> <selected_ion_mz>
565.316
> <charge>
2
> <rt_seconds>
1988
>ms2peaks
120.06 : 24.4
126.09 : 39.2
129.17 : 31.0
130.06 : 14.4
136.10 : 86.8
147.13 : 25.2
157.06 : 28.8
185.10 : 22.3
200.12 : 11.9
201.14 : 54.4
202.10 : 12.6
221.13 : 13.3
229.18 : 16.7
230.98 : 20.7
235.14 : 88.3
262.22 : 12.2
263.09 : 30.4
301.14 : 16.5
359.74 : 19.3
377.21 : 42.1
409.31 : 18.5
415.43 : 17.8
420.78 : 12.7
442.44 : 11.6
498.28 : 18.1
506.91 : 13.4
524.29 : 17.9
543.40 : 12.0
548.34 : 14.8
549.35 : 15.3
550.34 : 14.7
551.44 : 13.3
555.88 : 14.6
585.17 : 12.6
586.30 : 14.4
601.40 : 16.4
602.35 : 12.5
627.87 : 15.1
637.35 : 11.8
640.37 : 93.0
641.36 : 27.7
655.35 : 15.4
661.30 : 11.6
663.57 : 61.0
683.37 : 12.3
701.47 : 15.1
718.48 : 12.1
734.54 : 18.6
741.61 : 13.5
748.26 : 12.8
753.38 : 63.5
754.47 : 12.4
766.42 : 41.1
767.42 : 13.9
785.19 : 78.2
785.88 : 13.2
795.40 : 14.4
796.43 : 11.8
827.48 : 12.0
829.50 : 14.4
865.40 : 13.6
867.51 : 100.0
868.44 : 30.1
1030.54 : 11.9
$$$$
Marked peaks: y1-H2O (129.17), Y immonium (136.10), y1 (147.13), a2 (235.14), b2 (263.09), y3 (301.14), b3 (377.21), y5 (543.40), y6 (640.37), y6 M+1 (641.36), y7 (753.38), y7 M+1 (754.47), b7 (829.50), y8 (867.51), y8 M+1 (868.44), y9 (1030.54)
Candidates: {"VYNLPEIGPK": "99%"}
Modified residues: none
Chemical formula: C53H84N12O15
Monoisotopic mass: 1128.6179 Da
Intensity explained: 43%
Taxon: Ruminiclostridium cellulolyticum
Observed mass: 1128.617 Da

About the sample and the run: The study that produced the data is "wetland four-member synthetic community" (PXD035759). Enzyme used for proteolysis: trypsin. How were the spectra acquired? On LTQ Orbitrap Elite, using HCD. Fragment tolerance: 0.5 m/z.